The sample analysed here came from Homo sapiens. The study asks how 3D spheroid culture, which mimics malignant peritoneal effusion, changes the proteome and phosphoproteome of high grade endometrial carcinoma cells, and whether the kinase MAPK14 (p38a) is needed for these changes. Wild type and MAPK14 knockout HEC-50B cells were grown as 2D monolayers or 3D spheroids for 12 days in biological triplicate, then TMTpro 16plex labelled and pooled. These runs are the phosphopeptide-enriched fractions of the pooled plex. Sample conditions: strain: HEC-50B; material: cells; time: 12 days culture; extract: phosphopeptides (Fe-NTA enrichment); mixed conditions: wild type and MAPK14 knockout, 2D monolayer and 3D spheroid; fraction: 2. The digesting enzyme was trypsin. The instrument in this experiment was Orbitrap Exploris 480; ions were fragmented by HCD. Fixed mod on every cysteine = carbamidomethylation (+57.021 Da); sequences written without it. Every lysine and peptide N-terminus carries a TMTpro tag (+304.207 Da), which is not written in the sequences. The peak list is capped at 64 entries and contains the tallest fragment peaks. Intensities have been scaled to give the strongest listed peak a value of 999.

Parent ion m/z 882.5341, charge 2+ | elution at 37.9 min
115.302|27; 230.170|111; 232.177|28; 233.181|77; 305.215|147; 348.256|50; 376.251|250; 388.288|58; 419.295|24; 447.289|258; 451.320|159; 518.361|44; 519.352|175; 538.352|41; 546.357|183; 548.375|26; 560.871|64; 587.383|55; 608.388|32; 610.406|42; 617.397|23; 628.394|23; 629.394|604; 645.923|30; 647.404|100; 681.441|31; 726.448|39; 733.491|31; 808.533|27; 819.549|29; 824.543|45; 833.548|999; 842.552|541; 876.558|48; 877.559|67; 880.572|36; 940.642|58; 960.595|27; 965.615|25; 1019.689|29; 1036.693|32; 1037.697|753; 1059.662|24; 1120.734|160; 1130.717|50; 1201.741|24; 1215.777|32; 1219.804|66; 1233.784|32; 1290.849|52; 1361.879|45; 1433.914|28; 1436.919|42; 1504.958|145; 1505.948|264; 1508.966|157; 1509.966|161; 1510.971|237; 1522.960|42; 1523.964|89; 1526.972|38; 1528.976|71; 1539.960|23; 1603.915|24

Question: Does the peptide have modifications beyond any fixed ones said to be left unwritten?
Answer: Yes, report phosphorylation on T4.

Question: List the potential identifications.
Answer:
  AAVT(+79.97)PGKK (confidence 0.99)

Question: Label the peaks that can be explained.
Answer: 451.320 y1, 940.642 y3, 1037.697 y4, 519.352 y4^2+, 376.251 b1, 447.289 b2, 546.357 b3, 1019.689 y4-H2O, 1120.734 y5-H3PO4, 560.871 y5-H3PO4^2+, 1219.804 y6-H3PO4, 610.406 y6-H3PO4^2+, 1290.849 y7-H3PO4, 645.923 y7-H3PO4^2+, 629.394 b4-H3PO4, 726.448 b5-H3PO4, 1215.777 b7-H3PO4, 608.388 b7-H3PO4^2+, 348.256 a1, 419.295 a2, 518.361 a3, 833.548 precursor-H3PO4^2+, 587.383 int. PGK, 305.215 whole tag